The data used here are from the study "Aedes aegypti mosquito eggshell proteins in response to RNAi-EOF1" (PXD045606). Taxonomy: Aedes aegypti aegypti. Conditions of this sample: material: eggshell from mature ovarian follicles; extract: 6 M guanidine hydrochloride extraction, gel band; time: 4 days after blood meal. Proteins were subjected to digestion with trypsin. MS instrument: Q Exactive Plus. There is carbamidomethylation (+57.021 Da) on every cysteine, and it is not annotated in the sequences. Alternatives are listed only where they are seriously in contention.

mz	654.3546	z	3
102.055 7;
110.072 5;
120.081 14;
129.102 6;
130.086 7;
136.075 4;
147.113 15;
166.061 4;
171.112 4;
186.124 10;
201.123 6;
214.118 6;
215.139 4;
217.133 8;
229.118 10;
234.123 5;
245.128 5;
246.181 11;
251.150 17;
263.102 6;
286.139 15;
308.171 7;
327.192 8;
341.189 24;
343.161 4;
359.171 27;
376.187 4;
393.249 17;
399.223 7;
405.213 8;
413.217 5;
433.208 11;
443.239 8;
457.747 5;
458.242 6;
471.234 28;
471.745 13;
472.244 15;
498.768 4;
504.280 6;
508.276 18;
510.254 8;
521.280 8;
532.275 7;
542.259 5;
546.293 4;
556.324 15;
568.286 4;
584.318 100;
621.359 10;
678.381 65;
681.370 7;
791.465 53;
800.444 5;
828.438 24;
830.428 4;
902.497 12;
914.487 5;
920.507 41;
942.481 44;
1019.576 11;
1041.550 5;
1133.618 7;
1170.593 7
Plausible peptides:
- LHGYLPFNVELGLDFVK (confidence 0.99)
Formula: C95H141N21O24 | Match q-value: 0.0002 | Order not shown by the fragments: L1-H2
Fragment ions: 102.055 imm. E; 110.072 imm. H; 120.081 imm. F; 129.102 y1-H2O; 130.086 y1-NH3; 136.075 imm. Y; 147.113 y1; 171.112 int(LG); 186.124 int(NV-CO); 201.123 int(VE-CO); 214.118 int(NV); 217.133 int(PF-CO); 229.118 int(VE); 245.128 int(PF); 246.181 y2; 251.150 b2; 263.102 int(DF); 286.139 int(GLD); 308.171 b3; 341.189 b6++; 343.161 int(NVE); 359.171 int(PFN); 376.187 int(LDF); 393.249 y3; 399.223 int(VELG); 433.208 int(GLDF); 443.239 a4; 458.242 int(PFNV); 471.234 b4; 471.745 b8++; 472.244 b8++ iso1; 508.276 y4; 521.280 b9++; 556.324 a5; 584.318 b5; 621.359 y5; 678.381 y6; 681.370 b6; 791.465 y7; 800.444 a7; 828.438 b7; 902.497 y8-H2O; 914.487 a8; 920.507 y8; 942.481 b8; 1019.576 y9; 1041.550 b9; 1133.618 y10; 1170.593 b10